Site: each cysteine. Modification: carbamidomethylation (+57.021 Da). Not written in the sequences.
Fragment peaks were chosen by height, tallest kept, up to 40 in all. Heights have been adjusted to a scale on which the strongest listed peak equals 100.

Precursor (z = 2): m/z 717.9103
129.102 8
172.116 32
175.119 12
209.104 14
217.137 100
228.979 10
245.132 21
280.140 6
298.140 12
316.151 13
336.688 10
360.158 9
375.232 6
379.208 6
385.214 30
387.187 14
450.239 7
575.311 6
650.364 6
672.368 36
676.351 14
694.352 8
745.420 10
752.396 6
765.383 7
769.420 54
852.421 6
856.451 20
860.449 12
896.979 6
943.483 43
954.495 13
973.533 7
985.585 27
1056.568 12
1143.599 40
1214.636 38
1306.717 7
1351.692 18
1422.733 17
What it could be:
* KGYTPSMIGIVLR	very likely
Mods: none
Molecular formula: C65H111N17O17S
Backbone bonds with an ion: 3 of 12
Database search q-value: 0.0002
Fragment annotation: y1 175.119, y9 985.585, y12 1306.717, b4 450.239, b8-18 860.449

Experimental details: The sample: organism: Metallosphaera javensis; material: whole cells; treatment: none (host monoculture). Proteins were cut into peptides with trypsin. Acquired on Orbitrap Exploris 480 with HCD.